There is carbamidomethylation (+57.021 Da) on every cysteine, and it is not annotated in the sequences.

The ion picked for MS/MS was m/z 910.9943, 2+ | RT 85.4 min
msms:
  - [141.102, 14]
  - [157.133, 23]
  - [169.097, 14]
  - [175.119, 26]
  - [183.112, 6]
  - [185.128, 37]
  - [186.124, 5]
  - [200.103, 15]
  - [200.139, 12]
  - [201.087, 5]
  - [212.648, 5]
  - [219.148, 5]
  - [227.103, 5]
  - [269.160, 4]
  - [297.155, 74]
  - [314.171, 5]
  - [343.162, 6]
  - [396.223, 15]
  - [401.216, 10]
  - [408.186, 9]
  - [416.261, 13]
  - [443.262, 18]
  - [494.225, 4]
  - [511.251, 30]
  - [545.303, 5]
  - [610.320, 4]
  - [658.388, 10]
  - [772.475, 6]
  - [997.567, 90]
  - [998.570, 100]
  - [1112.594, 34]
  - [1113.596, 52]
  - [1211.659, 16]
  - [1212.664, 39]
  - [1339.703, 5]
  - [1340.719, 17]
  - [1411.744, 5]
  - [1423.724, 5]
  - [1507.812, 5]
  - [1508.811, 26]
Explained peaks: 175.119 [y1+ +R]; 416.261 [y3+ +QL]; 545.303 [y4+ +E]; 658.388 [y5+ +L]; 997.567 [y8+ +PEL]; 1112.594 [y9+ +D]; 1211.659 [y10+ +V]; 1507.812 [y13+ +PAQ]; 185.128 [b2+ +LA]; 314.171 [b3+ +E]; 610.320 [b6+ +PAQ]; 157.133 [a2+]; 297.155 [int PAQ]; 343.162 [int QVD]; 396.223 [int PAQV]; 511.251 [int PAQVD]; 998.570 [y8+ M+1]
Top hit: LAEPAQVDPELLEQLR, 0.99
PTMs: none
Molecular formula: C80H133N21O27
Precursor mass error: +3.3 ppm
Explained intensity: 63%
Precursor neutral mass: 1819.974 Da
Stretches of unproven order: L1-A2, P4-Q6, P9-L11, Q14-L15

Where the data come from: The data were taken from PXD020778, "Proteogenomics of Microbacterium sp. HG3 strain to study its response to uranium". Material from Microbacterium sp. was analysed. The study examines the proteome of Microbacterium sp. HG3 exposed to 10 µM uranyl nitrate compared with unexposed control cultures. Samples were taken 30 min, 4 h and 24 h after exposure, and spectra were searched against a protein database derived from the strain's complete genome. Sample details: strain: HG3. The peptides result from digestion with trypsin. The spectra were recorded on Q Exactive HF.